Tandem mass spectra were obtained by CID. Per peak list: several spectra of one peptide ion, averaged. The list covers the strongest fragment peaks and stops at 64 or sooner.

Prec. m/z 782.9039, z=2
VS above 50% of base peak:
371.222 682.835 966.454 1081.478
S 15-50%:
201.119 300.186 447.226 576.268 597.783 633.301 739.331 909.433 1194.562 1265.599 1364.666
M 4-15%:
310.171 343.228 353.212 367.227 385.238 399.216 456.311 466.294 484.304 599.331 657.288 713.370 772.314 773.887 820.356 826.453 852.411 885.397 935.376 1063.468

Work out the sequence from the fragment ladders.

Precursor at m/z 782.9039 and 2+, hence neutral mass 1563.793 Da.

y ladder from the C-terminus, baseline water + proton = 19.018:
y2 310.171: +291.153 = maybe K + Y; order not shown
y3 447.226: +137.055 = H
y4 576.268: +129.042 = E
y5 739.331: +163.063 = Y
y6 852.411: +113.080 = L/I
y7 909.433: +57.022 = G
y8 966.454: +57.021 = G
y9 1081.478: +115.024 = D
y10 1194.562: +113.084 = L/I
y11 1265.599: +71.037 = A
y12 1364.666: +99.067 = V
From the last y ion to the intact peptide (MH+): 200.13 = maybe L/I + S, or T + V; order not shown

b ladder, starting at 1.007 for a proton, read from the N-terminus:
b2 201.119: +200.112 = maybe L/I + S, or T + V; order not shown
b3 300.186: +99.067 = V
b4 371.222: +71.036 = A
b5 484.304: +113.082 = L/I
b6 599.331: +115.027 = D
b(n) 713.370: +114.039 = tentatively N, or G + G
b(n) 826.453: +113.083 = L/I

What the steps support is [200.112 Da]VALDGGLYEH[291.153 Da]; they leave the rest open. Each L may be isoleucine.

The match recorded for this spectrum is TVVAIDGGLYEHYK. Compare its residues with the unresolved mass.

200.112 = TV (calculated 200.116)
291.153 = YK (calculated 291.158)
Whole peptide: calculated 1563.793 Da, measured 1563.793.

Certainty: secure, 99%
Labelled peaks: y9 (1081.478); y8 (966.454); y12^2 (682.835); b4 (371.222); b3 (300.186); y11 (1265.599); y10 (1194.562); y5 (739.331); y11^2 (633.301); y3 (447.226); y7 (909.433); y12 (1364.666); y4 (576.268); b2 (201.119); y10^2 (597.783); internal-VAID (399.216); y6 (852.411); b5 (484.304); b6 (599.331); y2 (310.171); parent-18^2 (773.887); b5-18 (466.294); a5 (456.311); b4-18 (353.212); a4 (343.228); b8 (713.370); y9-18 (1063.468); b9 (826.453)